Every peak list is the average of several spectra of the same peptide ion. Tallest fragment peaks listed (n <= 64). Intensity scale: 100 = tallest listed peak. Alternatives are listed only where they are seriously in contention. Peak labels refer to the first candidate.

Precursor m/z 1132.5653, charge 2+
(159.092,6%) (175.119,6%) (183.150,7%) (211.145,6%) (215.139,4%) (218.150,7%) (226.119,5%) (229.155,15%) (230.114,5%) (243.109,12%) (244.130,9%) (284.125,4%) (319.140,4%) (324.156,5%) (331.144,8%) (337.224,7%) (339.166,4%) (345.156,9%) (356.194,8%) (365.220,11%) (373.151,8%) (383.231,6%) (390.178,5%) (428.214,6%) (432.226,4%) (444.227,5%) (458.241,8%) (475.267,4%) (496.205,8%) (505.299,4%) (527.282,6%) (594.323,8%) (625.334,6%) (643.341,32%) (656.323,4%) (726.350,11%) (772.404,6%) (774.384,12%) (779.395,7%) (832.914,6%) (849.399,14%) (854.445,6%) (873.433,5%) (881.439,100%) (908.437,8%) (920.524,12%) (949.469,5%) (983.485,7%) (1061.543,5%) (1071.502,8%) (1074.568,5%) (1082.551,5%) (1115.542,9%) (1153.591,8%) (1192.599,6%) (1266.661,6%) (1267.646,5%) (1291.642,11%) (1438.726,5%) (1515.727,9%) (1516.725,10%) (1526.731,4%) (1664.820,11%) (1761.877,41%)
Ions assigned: y2 +AK = 218.150 | y5 +STV = 505.299 | y7 +YW = 854.445 | y8 +E = 983.485 | y9 +V = 1082.551 | y10 +A = 1153.591 | y13 +GDI = 1438.726 | y15 +PE = 1664.820 | y15(2+) = 832.914 | y16 +P = 1761.877 | y16(2+) = 881.439 | b4 = 432.226 | y11-NH3(2+) = 625.334 | int. GAP = 226.119 | int. NGA = 243.109 | int. PEG = 284.125 | int. FNG = 319.140 | int. PPE = 324.156 | int. FNGA = 390.178 | int. PPEGD = 496.205 | immonium W = 159.092
Peptide: LFNGAPPEGDIAVEYWSTVAK (confidence 99%)
Modifications: none | Intensity explained: 43% | Taxon: Escherichia coli

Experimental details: Taxonomy: Escherichia coli. Dissociation method: HCD.